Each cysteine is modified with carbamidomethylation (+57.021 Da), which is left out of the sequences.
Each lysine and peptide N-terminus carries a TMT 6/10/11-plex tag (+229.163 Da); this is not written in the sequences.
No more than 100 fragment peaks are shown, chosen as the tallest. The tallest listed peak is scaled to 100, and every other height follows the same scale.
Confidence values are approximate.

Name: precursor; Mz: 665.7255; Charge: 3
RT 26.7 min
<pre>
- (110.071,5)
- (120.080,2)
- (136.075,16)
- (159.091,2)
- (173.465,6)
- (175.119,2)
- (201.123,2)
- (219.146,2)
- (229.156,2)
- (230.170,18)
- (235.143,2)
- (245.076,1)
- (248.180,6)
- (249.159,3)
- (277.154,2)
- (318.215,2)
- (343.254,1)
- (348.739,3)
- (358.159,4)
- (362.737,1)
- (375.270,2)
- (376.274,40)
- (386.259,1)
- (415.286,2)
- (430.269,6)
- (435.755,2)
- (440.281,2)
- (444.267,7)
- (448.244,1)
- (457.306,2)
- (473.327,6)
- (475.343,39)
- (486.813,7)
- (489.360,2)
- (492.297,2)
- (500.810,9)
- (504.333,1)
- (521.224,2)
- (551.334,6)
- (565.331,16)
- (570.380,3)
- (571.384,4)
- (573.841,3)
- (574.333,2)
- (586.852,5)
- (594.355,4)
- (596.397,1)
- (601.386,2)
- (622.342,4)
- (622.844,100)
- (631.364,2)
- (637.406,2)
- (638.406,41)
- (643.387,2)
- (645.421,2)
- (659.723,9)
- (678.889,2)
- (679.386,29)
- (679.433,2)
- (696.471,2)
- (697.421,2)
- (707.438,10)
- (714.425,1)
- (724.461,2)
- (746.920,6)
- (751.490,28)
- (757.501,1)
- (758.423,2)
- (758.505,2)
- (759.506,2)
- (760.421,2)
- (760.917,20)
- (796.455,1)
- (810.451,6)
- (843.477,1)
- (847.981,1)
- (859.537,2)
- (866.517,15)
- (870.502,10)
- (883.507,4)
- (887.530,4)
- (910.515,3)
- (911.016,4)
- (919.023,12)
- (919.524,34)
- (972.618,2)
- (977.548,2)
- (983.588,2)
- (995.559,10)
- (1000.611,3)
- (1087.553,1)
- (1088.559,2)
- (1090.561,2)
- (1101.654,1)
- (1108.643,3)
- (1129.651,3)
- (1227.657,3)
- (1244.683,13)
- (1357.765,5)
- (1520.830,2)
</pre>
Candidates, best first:
  ARPGIYLEDLYVK (99%)
Molecular formula: C88[13C]8H153N19[15N]2O24 | Theoretical neutral mass: 1994.1606 Da | Precursor error: -3.0 ppm | Explained intensity: 73% | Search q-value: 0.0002 | Source protein: N-acetyltransferase-like protein (CTHT_0064840, G0SG30) | Location: 101-113 | Protein's organism: Chaetomium thermophilum
Fragment annotation: b9++ 622.844, y3+ 638.406, y1+ 376.274, y2+ 475.343, b10++ 679.386, y4+ 751.490, b11++ 760.917, cleaved tag 230.170, b8++ 565.331, immonium Y 136.075, y5+ 866.517, b9+ 1244.683, b5-NH3+ 707.438, y6+ 995.559, b6-NH3+ 870.502, p-H2O+++ 659.723, b7++ 500.810, b6++ 444.267, b12++ 810.451, b10+ 1357.765, b4-NH3+ 594.355, b6+ 887.530, int(LED) 358.159, y7+ 1108.643, b9-NH3+ 1227.657, b8+ 1129.651, int(IY-CO) 249.159, b7+ 1000.611, int(IY) 277.154, b2+ 457.306, int(YLED) 521.224, b2-NH3+ 440.281, y6-H2O+ 977.548, b2++ 229.156, b5+ 724.461, b6-NH3++ 435.755, a6+ 859.537, b7-NH3++ 492.297, b7-NH3+ 983.588, b11+ 1520.830, a5+ 696.471, a7+ 972.618, b5++ 362.737, a8+ 1101.654, y12++ 847.981, int(ED) 245.076

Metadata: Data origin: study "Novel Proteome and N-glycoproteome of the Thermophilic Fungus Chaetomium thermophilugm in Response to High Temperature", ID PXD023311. The specimen is from Thermochaetoides thermophila. Sample conditions: strain: CGMCC 3.17990; material: mycelium; medium: CCM medium; time: 3 days growth; temperature: 30, 50 and 55 °C mixed in one TMT set; fraction: 14. The protease here was trypsin. Mass spectrometer: Q Exactive Plus. Fragmentation method: HCD.